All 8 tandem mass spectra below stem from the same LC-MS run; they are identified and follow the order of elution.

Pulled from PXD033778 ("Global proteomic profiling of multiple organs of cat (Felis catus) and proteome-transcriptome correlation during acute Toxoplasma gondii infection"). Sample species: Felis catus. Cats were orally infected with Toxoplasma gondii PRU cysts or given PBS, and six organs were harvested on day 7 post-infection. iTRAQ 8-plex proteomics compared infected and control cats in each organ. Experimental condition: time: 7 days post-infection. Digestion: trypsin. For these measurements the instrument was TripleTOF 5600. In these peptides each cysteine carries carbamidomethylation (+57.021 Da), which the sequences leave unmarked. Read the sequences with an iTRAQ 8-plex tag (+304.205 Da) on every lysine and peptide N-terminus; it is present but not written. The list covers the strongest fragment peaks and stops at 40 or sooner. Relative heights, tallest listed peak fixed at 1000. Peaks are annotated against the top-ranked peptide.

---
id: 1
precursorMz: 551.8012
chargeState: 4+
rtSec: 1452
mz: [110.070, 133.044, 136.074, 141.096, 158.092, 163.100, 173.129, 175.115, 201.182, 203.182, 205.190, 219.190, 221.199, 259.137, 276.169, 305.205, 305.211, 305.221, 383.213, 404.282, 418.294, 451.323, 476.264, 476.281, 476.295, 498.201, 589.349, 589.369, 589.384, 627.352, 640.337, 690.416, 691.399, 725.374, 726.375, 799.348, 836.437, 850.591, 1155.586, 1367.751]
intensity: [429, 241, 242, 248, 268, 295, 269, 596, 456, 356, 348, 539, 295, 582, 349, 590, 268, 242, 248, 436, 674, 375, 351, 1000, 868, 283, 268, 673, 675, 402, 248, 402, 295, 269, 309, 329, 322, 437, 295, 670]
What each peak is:
* 276.169 = y2 +TR
* 476.281 = y4 +TV
* 589.369 = y5 +L
* 690.416 = y6 +T
* 418.294 = b1 +I
* 850.591 = b2 +K
* 627.352 = b6++
* 1367.751 = b7 +N
* 158.092 = y1-NH3
* 259.137 = y2-NH3
* 133.044 = immonium C(cam)
* 305.211 = cleaved tag
Best hit: IKGCADNM[Oxidation]TLTVTR
Assignment confidence: 0.99
Close rivals: none found
Mods: oxidation on M8; Precursor neutral mass: 2203.176 Da

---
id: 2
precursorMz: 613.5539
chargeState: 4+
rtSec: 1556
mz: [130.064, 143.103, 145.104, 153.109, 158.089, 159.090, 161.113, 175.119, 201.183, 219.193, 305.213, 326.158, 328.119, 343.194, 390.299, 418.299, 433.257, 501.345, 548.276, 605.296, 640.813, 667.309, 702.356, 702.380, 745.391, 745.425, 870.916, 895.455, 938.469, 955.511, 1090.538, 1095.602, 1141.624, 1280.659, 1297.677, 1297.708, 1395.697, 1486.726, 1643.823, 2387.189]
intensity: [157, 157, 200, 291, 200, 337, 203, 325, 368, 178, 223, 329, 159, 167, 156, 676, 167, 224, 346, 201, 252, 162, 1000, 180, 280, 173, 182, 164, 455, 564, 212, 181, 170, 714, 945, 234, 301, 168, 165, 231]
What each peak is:
* 175.119 = y1 +R
* 548.276 = y5
* 605.296 = y6 +G
* 702.356 = y7 +P
* 955.511 = y9 +PR
* 1297.677 = y11 +WR
* 418.299 = b1 +L
* 938.469 = y9-NH3
* 1280.659 = y11-NH3
* 1395.697 = y12-NH3
* 870.916 = y15-NH3++
* 390.299 = a1
* 159.090 = immonium W
* 305.213 = cleaved tag
Best hit: LM[Oxidation]EDTEDWRPRPGTGQSR
Assignment confidence: 0.90
Close rivals: none found
Mods: oxidation on M2; Precursor neutral mass: 2450.186 Da

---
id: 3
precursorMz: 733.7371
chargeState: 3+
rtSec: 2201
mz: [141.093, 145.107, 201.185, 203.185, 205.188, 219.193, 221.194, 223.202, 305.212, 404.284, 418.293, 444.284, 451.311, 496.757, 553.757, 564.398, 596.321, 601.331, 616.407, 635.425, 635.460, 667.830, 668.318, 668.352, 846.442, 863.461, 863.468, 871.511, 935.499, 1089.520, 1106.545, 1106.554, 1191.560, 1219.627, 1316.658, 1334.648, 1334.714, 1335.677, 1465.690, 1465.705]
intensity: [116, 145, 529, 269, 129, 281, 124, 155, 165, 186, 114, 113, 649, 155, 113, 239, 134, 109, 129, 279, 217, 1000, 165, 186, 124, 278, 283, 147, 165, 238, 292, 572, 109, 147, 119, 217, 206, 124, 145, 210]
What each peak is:
* 451.311 = y1 +K
* 564.398 = y2 +L
* 635.425 = y3 +A
* 863.468 = b4
* 496.757 = b5++ +E
* 1106.554 = b6 +N
* 1219.627 = b7 +I
* 1334.648 = b8 +D
* 667.830 = b8++
* 1465.705 = b9 +M
* 846.442 = b4-NH3
* 1089.520 = b6-NH3
* 1316.658 = b8-H2O
* 305.212 = cleaved tag
Best hit: RWTDENIDMVALK
Assignment confidence: 0.99
Close rivals: none found
Mods: only the fixed ones; Precursor neutral mass: 2198.189 Da

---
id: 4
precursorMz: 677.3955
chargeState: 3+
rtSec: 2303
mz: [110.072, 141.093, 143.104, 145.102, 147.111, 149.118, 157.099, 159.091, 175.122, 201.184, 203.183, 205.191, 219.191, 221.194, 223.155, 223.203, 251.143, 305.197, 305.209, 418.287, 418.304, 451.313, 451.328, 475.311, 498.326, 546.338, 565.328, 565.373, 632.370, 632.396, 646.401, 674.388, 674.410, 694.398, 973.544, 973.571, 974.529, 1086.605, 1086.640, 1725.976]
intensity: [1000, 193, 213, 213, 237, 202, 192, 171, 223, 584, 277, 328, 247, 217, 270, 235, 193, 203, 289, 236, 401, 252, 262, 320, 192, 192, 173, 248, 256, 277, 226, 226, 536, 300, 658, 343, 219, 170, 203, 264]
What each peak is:
* 451.313 = y1 +K
* 694.398 = y3 +EN
* 418.304 = b1 +L
* 475.311 = b2 +G
* 674.410 = b4 +AQ
* 973.571 = b7 +LAD
* 1086.640 = b8 +L
* 110.072 = immonium H
* 305.209 = cleaved tag
Best hit: LGAQLADLHLENK
Assignment confidence: 0.99
Close rivals: none found
Mods: only the fixed ones; Precursor neutral mass: 2029.165 Da

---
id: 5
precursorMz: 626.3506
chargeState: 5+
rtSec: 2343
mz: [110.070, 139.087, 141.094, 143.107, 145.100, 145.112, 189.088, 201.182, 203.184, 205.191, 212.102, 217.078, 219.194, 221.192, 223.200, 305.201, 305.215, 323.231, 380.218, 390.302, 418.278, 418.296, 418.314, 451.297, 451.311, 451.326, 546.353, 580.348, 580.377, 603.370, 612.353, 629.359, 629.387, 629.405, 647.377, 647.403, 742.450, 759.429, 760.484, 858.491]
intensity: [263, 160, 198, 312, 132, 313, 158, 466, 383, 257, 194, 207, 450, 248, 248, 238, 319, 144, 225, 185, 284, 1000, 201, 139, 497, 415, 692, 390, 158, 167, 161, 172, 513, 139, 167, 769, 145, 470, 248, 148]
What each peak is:
* 451.311 = y1 +K
* 418.296 = b1 +L
* 546.353 = b2 +Q
* 647.403 = b3 +T
* 760.484 = b4 +L
* 629.387 = b3-H2O
* 390.302 = a1
* 759.429 = int(PNKD)
* 858.491 = int(PNKDV)
Best hit: LQTLVSEQPNKDVVEQMEK
Assignment confidence: 0.90
Close rivals: none found
Mods: only the fixed ones; Precursor neutral mass: 3126.717 Da

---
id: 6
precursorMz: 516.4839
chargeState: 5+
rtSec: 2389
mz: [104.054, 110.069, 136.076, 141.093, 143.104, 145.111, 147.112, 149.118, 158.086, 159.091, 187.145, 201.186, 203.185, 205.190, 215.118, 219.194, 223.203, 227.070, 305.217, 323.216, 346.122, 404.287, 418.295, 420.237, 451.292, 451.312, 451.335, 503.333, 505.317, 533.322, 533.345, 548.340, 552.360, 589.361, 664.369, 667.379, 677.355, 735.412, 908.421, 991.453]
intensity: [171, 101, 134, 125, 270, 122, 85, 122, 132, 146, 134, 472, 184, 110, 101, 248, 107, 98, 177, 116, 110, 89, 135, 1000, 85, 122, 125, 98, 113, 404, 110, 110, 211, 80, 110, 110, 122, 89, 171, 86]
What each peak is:
* 451.312 = y1 +K
* 552.360 = y2 +T
* 667.379 = y3 +D
* 420.237 = b1 +D
* 533.322 = b2 +I
* 664.369 = b3 +M
* 908.421 = b5 +ED
* 991.453 = b6-H2O
* 505.317 = a2
* 346.122 = int(EDT)
* 104.054 = immonium M
Best hit: DIMEDTIEDKLDTK
Assignment confidence: 0.90
Close rivals: none found
Mods: only the fixed ones; Precursor neutral mass: 2577.383 Da

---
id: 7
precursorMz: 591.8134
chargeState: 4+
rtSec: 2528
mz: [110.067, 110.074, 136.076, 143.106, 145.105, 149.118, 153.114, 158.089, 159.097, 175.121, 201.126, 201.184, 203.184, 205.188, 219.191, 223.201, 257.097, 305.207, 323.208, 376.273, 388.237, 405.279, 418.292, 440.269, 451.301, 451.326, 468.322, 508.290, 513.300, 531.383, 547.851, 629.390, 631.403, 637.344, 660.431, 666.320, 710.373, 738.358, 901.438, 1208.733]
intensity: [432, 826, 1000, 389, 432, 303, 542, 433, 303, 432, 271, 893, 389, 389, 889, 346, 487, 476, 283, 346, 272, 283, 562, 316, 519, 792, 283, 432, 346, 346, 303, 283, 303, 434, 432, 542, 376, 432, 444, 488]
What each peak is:
* 175.121 = y1 +R
* 508.290 = y4 +GLY
* 901.438 = y7 +YTE
* 418.292 = b1 +L
* 531.383 = b2 +L
* 660.431 = b3 +E
* 513.300 = b6++ +HVE
* 110.074 = immonium H
* 136.076 = immonium Y
Best hit: LLEHVEMHGLYTEGLYR
Assignment confidence: 0.90
Close rivals: none found
Mods: only the fixed ones; Precursor neutral mass: 2363.224 Da

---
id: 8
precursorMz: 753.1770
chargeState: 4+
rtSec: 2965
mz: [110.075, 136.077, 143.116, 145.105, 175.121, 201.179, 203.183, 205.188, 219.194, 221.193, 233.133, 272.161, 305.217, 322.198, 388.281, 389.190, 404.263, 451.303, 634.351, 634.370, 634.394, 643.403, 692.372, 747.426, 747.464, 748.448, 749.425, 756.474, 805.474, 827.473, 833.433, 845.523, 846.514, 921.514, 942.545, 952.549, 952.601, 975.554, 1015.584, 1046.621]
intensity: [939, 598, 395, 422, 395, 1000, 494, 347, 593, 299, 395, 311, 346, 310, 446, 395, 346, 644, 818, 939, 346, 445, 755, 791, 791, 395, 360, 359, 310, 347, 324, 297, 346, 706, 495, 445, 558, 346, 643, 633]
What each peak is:
* 634.370 = b3 +VTE
* 747.464 = b4 +L
* 846.514 = b5 +V
* 975.554 = b6 +E
* 1046.621 = b7 +A
* 136.077 = immonium Y
Best hit: VTELVEAVYGPYKPYQLK
Assignment confidence: 0.85
Close rivals: none found
Mods: only the fixed ones; Precursor neutral mass: 3008.679 Da